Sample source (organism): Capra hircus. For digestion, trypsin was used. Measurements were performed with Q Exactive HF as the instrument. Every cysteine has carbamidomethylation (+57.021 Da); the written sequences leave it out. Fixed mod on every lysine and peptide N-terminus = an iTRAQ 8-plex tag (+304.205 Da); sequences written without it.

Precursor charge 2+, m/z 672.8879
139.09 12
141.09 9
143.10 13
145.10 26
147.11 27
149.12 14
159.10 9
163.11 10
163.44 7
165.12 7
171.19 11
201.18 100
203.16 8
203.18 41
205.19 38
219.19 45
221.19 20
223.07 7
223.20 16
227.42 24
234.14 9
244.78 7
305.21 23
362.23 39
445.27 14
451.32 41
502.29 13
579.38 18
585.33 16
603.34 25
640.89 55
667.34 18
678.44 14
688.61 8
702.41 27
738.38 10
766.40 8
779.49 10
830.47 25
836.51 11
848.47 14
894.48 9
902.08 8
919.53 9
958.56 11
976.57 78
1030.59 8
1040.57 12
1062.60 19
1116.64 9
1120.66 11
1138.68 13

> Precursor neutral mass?
A neutral mass of 1343.761 Da follows from (m/z − 1.00728) × 2.

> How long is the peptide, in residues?
7 amino acid residues.

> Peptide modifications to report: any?
Yes, it is modified: oxidation on M2.

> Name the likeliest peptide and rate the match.
GM[+15.9949]GTVQK
Posterior probability: 0.99

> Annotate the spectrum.
451.32 [y1], 579.38 [y2], 678.44 [y3], 779.49 [y4], 836.51 [y5], 362.23 [b1], 667.34 [b4], 766.40 [b5], 894.48 [b6], 445.27 [b2-64], 502.29 [b3-64], 603.34 [b4-64], 702.41 [b5-64], 830.47 [b6-64], 640.89 [parent-64^2], 305.21 [intact tag]